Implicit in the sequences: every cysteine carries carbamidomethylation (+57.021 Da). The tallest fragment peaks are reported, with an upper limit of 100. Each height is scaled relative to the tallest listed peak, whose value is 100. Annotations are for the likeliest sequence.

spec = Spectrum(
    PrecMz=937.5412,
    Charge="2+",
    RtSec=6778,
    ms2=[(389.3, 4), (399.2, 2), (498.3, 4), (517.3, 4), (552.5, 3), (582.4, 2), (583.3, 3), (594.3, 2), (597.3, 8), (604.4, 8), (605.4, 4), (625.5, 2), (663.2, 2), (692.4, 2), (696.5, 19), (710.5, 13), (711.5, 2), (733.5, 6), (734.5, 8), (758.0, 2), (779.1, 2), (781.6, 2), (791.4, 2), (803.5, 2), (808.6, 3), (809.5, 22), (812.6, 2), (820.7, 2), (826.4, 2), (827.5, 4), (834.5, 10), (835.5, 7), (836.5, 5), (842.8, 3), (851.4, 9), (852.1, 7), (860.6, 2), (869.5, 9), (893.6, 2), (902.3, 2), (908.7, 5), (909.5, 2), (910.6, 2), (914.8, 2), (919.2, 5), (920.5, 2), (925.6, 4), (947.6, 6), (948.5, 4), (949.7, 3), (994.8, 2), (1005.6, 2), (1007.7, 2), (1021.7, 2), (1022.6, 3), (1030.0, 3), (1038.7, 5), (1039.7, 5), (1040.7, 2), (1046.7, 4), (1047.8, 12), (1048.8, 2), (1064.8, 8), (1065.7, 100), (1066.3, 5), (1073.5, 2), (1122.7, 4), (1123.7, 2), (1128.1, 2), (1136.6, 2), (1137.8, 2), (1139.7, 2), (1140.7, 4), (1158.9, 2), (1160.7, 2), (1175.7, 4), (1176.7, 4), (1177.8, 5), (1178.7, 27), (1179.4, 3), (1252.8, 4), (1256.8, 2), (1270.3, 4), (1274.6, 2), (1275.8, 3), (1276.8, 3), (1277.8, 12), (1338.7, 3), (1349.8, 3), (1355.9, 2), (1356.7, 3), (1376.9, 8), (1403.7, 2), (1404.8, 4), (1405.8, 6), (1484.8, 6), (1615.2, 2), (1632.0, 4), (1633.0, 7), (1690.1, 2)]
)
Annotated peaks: [(498.3, "b5+"), (582.4, "y6+"), (597.3, "b6+"), (696.5, "b7+"), (781.6, "a8+"), (809.5, "b8+"), (812.6, "y8+"), (851.4, "y9-H2O+"), (869.5, "y9+"), (1005.6, "b10+"), (1065.7, "y11+"), (1160.7, "y12-H2O+"), (1178.7, "y12+"), (1277.8, "y13+"), (1349.8, "b14+"), (1376.9, "y14+"), (1633.0, "b17+")]
Proposed sequence: AIVDVVVIPVGTEGPSVSK[Label:13C(6)15N(2)]
Match confidence: secure
Also possible: none
Explained intensity: 44%
Species: Staphylococcus aureus

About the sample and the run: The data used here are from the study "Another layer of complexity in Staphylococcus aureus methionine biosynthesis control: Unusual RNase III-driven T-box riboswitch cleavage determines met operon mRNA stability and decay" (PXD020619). Sample source (organism): Staphylococcus aureus subsp. aureus str. Newman. Protein cleavage by trypsin. The data were collected using CID fragmentation. Low-resolution MS/MS; allow 0.5 m/z on fragment masses.